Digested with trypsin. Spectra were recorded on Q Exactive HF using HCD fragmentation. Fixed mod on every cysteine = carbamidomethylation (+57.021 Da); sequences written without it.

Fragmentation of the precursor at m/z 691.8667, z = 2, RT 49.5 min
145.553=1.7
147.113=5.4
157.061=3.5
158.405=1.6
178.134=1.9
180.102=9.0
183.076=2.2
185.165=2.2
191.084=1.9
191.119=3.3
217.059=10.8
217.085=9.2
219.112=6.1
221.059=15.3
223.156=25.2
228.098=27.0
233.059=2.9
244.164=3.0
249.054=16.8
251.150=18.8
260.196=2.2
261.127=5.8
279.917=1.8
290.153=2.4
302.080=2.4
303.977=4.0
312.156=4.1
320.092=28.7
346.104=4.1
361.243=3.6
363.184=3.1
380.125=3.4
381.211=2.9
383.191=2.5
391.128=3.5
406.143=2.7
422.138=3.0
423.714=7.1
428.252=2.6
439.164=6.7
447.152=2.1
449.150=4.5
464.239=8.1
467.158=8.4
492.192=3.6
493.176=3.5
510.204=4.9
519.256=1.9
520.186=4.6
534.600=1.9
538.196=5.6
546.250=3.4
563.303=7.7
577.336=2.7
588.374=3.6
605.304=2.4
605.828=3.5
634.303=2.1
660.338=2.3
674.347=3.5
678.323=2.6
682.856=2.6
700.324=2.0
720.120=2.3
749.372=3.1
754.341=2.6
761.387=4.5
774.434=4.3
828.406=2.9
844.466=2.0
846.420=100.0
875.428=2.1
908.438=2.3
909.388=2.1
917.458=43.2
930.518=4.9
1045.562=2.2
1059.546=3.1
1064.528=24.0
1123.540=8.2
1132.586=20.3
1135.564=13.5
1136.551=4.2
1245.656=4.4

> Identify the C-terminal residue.
K = lysine.

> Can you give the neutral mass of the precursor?
1381.719 Da, the result of (m/z minus 1.00728) times 2.

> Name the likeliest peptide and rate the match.
HISDGVADGGLTLK, probability 99%

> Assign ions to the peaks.
y1 at 147.11 | a2 at 223.16 | b2 at 251.15 | y2 at 260.20 | y3 at 361.24 | y9-H2O(2+) at 428.25 | y6 at 588.37 | p-H2O(2+) at 682.86 | y8 at 774.43 | y10 at 930.52 | y11 at 1045.56 | b12 at 1123.54 | y12 at 1132.59 | y13 at 1245.66

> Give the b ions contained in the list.
b2 and b12.